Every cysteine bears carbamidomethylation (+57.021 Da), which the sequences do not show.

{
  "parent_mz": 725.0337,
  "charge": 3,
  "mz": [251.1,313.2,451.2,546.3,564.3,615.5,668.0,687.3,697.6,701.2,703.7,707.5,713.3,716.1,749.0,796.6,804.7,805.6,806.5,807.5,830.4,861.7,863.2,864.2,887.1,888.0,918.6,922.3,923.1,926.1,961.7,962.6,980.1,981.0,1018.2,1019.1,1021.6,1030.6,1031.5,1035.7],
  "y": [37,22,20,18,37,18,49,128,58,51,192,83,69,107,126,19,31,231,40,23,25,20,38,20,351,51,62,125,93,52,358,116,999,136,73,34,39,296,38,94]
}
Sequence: ITDAYLDQYLWYEADK[+4.0251]R[+6.0201]
Conf.: 90%
Close rivals: none
PTMs: a SILAC label on K16 and a heavy SILAC label on R17
Mass error: +0.9 ppm
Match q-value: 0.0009
Protein's organism: Homo sapiens
Precursor neutral mass: 2172.079 Da
Order not shown by the fragments: D3-A4, D7-D15, K16-R17
Peaks accounted for:
- y15++, 980.1
- y13++, 887.1
- y16++, 1030.6
- y12++, 805.6
- y11++, 749.0
- b15-H2O++ or y14++, 922.3
- y16-H2O++, 1021.6
- b5, 564.3
- y2, 313.2

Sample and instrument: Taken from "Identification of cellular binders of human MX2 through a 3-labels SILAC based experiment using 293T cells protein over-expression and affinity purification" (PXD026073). Taxon: Homo sapiens. Sample details: strain: 293T; material: cell lysate; extract: streptavidin affinity purification. Enzymatic digestion was performed using trypsin. Measurements were performed with LTQ Orbitrap Velos as the instrument. Fragment masses are of low resolution, good to about 0.5 m/z.